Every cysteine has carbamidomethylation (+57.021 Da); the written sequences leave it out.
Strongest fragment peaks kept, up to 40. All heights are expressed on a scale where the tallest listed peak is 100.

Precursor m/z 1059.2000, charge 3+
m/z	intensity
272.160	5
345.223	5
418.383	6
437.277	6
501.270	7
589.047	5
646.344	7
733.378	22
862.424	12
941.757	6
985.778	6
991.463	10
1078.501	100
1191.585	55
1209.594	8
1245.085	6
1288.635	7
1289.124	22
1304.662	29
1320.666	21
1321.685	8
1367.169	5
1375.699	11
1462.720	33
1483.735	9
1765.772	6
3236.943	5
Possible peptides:
1. VVTSGGVSAGIDAALYMVSALISEESATEVAR, carrying a sodium ion in place of a proton (+21.982 Da) at an undetermined site | 0.40
Peak assignments: 1078.50 -> y10+; 1191.59 -> y11+; 1462.72 -> y14+; 1304.66 -> y12+; 733.38 -> y7+; 1320.67 -> b15+; 862.42 -> y8+; 1375.70 -> y13+; 991.46 -> y9+; 1483.74 -> b16+; 1209.59 -> y23++; 501.27 -> b6+; 1288.64 -> y25++; 646.34 -> y6+; 345.22 -> y3+; 272.16 -> int. SAL

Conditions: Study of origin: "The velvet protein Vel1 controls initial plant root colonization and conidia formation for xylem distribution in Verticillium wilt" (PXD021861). Sample organism: Verticillium dahliae JR2. Protein digestion was performed with trypsin. Measurements were performed with Q Exactive HF as the instrument. Fragment m/z values are singly charged equivalents where a charge could be assigned, and as recorded otherwise.